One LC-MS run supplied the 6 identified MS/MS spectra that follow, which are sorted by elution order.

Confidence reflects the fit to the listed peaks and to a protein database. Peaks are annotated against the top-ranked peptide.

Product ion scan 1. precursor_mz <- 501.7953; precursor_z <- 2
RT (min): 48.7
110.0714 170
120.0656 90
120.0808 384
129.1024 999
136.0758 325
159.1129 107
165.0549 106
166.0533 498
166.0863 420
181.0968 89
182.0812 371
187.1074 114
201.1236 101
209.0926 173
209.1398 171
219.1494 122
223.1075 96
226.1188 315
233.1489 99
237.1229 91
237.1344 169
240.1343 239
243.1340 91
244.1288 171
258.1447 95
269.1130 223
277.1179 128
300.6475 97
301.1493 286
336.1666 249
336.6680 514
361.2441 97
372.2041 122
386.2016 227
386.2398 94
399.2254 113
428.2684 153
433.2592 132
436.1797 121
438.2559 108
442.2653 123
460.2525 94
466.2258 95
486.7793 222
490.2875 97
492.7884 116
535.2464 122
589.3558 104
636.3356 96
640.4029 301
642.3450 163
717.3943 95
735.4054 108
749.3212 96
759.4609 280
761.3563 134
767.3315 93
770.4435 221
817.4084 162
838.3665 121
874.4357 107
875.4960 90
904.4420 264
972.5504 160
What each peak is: 120.0656 [y1 +T], 233.1489 [y2 +L], 361.2441 [y3 +K], 490.2875 [y4 +E], 589.3558 [y5 +V], 759.4609 [y7 +GL], 244.1288 [b2 +DK], 301.1493 [b3 +G], 642.3450 [b6 +LVE], 770.4435 [b7 +K], 442.2653 [b8++ +L], 237.1344 [y4-NH3++], 226.1188 [b2-H2O], 433.2592 [b8-H2O++], 492.7884 [parent-H2O++], 399.2254 [internal-GLVE]
Peptide call: DKGLVEKLT, high
Monoisotopic mass: 1001.5757 Da | Measured neutral mass: 1001.576 Da | Order not fixed by the main ion series: D1-K2

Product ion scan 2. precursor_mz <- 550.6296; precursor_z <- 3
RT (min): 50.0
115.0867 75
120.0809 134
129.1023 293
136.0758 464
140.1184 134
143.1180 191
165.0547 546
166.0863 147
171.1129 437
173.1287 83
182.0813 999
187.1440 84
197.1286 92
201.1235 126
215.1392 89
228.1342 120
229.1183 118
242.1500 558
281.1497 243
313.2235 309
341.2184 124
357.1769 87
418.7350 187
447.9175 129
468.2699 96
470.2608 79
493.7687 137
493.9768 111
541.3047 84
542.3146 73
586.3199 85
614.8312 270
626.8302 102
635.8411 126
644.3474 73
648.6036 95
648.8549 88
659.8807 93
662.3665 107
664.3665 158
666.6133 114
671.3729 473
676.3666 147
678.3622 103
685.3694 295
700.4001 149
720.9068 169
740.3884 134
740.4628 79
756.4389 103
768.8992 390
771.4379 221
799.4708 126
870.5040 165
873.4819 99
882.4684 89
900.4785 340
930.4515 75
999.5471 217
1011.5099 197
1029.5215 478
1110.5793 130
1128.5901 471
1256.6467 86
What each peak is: 182.0813 [y1 +Y], 281.1497 [y2 +V], 740.3884 [y14++], 768.8992 [y15++ +G], 171.1129 [b2 +LG], 242.1500 [b3 +A], 341.2184 [b4 +V], 470.2608 [b5 +E], 635.8411 [b13++], 685.3694 [b14++ +V], 626.8302 [b13-H2O++], 676.3666 [b14-H2O++], 143.1180 [a2], 313.2235 [a4], 228.1342 [internal-GAV], 357.1769 [internal-GAVE], 136.0758 [imm Y]
Peptide call: LGAVEEAKKEGGTVVY, high
Monoisotopic mass: 1648.8672 Da | Measured neutral mass: 1648.867 Da | Order not fixed by the main ion series: E6-T13

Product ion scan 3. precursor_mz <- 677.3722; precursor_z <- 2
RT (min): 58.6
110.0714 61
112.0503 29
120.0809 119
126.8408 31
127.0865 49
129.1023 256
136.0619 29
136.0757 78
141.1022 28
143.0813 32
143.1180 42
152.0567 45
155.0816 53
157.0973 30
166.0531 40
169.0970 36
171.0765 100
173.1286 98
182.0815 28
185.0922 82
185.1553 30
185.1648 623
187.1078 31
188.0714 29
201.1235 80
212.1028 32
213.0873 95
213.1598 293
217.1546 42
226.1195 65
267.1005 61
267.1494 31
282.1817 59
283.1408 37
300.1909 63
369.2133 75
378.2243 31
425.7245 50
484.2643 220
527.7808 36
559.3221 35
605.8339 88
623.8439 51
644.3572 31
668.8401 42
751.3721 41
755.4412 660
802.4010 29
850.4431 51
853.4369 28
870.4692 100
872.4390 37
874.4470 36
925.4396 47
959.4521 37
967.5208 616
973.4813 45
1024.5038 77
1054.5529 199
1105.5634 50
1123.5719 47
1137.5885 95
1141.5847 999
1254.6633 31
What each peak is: 217.1546 [y2 +VV], 559.3221 [y5 +RGE], 755.4412 [y7 +PV], 378.2243 [y7++], 870.4692 [y8 +D], 967.5208 [y9 +P], 484.2643 [y9++], 1054.5529 [y10 +S], 527.7808 [y10++], 1141.5847 [y11 +S], 1254.6633 [y12 +I], 213.1598 [b2 +VI], 300.1909 [b3 +S], 1137.5885 [b11], 853.4369 [y8-NH3], 1123.5719 [y11-H2O], 282.1817 [b3-H2O], 369.2133 [b4-H2O], 185.1648 [a2], 157.0973 [internal-SP-CO], 173.1286 [internal-IS-CO], 185.0922 [internal-SP], 201.1235 [internal-IS], 213.0873 [internal-PD]
Peptide call: VISSPDPVRGEVV, high
Monoisotopic mass: 1352.7300 Da | Measured neutral mass: 1352.730 Da | Order not fixed by the main ion series: P7-V8, R9-E11

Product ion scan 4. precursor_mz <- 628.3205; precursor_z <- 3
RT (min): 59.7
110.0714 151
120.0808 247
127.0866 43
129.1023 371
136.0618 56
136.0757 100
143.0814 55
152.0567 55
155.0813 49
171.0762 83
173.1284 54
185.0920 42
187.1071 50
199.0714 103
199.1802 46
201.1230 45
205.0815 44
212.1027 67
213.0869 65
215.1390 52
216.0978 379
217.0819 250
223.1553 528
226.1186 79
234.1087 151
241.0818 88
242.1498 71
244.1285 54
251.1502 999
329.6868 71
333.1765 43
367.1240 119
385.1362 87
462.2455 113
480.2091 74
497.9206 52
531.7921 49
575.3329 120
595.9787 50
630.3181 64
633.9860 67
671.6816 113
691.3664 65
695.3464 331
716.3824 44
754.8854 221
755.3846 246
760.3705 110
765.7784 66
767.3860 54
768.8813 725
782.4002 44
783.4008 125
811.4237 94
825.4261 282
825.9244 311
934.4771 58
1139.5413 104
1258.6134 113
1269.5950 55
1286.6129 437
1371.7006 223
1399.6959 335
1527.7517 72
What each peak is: 234.1087 [y2 +QS], 251.1502 [b2 +HL], 462.2455 [b4 +PN], 575.3329 [b5 +L], 695.3464 [b12++], 768.8813 [b13++ +F], 825.4261 [b14++ +I], 216.0978 [y2-H2O], 217.0819 [y2-NH3], 329.6868 [b6-H2O++], 760.3705 [b13-NH3++], 223.1553 [a2], 212.1027 [internal-PN], 215.1390 [internal-LT], 242.1498 [internal-IQ], 110.0714 [imm H], 120.0808 [imm F], 825.9244 [b14++ isotope]
Peptide call: HLPNLTEEQRNGFIQS, fairly high
Monoisotopic mass: 1881.9333 Da | Measured neutral mass: 1881.940 Da | Order not fixed by the main ion series: H1-L2, P3-N4, T6-G12, Q15-S16

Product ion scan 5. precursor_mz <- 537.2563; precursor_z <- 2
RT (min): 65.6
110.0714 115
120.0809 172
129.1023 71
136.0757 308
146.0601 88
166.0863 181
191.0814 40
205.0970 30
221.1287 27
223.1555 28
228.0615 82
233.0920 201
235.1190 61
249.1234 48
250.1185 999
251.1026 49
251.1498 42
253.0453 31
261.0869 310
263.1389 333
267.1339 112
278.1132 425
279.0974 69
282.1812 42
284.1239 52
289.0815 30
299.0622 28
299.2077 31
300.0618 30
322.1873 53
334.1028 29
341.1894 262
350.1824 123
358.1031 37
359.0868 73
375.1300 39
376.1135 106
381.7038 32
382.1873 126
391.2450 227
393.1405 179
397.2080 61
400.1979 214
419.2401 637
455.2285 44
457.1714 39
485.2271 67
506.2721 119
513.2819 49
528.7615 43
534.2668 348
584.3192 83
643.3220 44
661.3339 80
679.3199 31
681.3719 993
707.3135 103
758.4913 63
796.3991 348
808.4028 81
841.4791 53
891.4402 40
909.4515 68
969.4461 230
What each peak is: 166.0863 [y1 +F], 263.1389 [y2 +P], 400.1979 [y3 +H], 513.2819 [y4 +L], 584.3192 [y5 +A], 681.3719 [y6 +P], 341.1894 [y6++], 796.3991 [y7 +D], 278.1132 [b2 +NY], 393.1405 [b3 +D], 382.1873 [y3-H2O], 261.0869 [b2-NH3], 375.1300 [b3-H2O], 376.1135 [b3-NH3], 250.1185 [a2], 223.1555 [internal-LH-CO], 235.1190 [internal-HP], 251.1026 [internal-YD-CO], 251.1498 [internal-LH], 279.0974 [internal-YD], 282.1812 [internal-PAL], 284.1239 [internal-DPA], 322.1873 [internal-ALH], 397.2080 [internal-DPAL], 419.2401 [internal-PALH], 110.0714 [imm H], 120.0809 [imm F], 136.0757 [imm Y]
Peptide call: NYDPALHPF, high
Monoisotopic mass: 1072.4978 Da | Measured neutral mass: 1072.498 Da | Order not fixed by the main ion series: N1-Y2

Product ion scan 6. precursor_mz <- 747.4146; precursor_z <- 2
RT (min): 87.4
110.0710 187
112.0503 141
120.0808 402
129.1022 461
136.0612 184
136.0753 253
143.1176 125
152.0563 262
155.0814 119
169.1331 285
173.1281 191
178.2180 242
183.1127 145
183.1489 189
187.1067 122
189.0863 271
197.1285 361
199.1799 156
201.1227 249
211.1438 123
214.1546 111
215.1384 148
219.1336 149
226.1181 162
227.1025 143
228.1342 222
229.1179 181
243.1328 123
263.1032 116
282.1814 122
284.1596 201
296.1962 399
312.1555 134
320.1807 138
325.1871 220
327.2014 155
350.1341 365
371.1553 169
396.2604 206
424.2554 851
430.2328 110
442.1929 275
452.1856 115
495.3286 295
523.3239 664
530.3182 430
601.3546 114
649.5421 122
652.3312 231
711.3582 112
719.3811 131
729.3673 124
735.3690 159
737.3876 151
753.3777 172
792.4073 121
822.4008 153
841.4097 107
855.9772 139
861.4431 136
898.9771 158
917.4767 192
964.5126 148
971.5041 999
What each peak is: 219.1336 [y2 +SL], 320.1807 [y3 +T], 530.3182 [y5 +PI], 601.3546 [y6 +A], 971.5041 [y10], 228.1342 [b3 +AGV], 325.1871 [b4 +P], 424.2554 [b5 +V], 523.3239 [b6 +V], 964.5126 [b11], 201.1227 [y2-H2O], 396.2604 [a5], 495.3286 [a6], 282.1814 [internal-API], 296.1962 [internal-VPV], 371.1553 [internal-PGTD], 442.1929 [internal-PGTDA]
Peptide call: AGVPVVPGTDAPITSL, high
Monoisotopic mass: 1492.8137 Da | Measured neutral mass: 1492.815 Da | Order not fixed by the main ion series: A1-V3, P7-D10, P12-I13, S15-L16

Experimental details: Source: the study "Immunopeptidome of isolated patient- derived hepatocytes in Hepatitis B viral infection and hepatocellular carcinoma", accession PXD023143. Sampled organism(s): Homo sapiens. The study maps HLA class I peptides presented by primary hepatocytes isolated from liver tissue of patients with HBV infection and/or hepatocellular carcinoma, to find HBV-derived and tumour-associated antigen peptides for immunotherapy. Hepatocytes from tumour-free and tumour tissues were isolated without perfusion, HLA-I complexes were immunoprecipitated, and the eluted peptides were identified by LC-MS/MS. Experimental condition: extract: HLA-I bound peptides (immunoprecipitation). Enzyme field: none; sample not digested. The measurements used Orbitrap Fusion Lumos as the mass spectrometer and HCD for fragmentation.